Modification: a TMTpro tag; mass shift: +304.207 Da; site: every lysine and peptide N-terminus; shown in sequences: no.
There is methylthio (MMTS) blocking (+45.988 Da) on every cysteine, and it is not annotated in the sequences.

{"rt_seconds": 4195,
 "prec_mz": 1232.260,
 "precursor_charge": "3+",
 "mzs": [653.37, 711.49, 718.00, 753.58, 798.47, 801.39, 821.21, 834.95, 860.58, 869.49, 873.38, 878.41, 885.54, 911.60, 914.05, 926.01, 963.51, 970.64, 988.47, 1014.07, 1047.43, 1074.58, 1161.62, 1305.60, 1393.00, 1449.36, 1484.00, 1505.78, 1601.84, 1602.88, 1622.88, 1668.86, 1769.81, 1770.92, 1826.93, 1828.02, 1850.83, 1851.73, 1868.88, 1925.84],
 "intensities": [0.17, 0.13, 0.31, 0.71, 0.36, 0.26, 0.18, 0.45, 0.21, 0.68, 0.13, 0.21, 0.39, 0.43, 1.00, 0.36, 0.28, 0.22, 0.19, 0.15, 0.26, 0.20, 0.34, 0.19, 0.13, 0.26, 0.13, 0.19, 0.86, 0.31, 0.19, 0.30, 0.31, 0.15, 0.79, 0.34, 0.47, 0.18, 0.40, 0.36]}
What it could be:
* NSMHVDMADEAYSIGPAPSQQSYLSMEK (99%)
Elemental formula: C146[13C]14H250N36[15N]4O53S3 | Bonds covered: 16 of 27 | Species: Homo sapiens
Explained peaks:
mz,ion
653.37,b(9)^2
711.49,y(3)
718.00,b(10)^2
753.58,b(11)^2
798.47,y(4)
801.39,y(11)^2
834.95,b(12)^2
873.38,b(5)
878.41,b(13)^2
885.54,y(13)^2
911.60,y(5)
914.05,y(14)^2
926.01,b(14)-H2O^2
963.51,b(15)^2
970.64,y(15)^2
988.47,b(6)
1014.07,y(16)^2
1047.43,b(17)^2
1074.58,y(6)
1161.62,y(7)
1305.60,b(9)
1393.00,b(23)^2
1449.36,b(24)^2
1484.00,b(25)-H2O^2
1505.78,b(11)
1601.84,y(11)
1602.88,y(11) M+1
1622.88,b(27)^2
1668.86,b(12)
1769.81,y(13)
1770.92,y(13) M+1
1826.93,y(14)
1828.02,y(14) M+1
1850.83,b(14)-H2O
1851.73,b(14)-H2O M+1
1868.88,b(14)
1925.84,b(15)

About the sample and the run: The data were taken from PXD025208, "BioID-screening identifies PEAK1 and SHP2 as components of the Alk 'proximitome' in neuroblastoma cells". In terms of species, the sample is from Homo sapiens. Recorded for this sample: strain: neuroblastoma cell line expressing inducible ALK-BirA*; material: cells; extract: streptavidin pull-down of biotinylated proteins. Digestion of the proteins employed trypsin. The peptide ions were fragmented by CID; the mass spectrometer was Orbitrap Fusion Lumos. Fragment masses are of low resolution, good to about 0.5 m/z.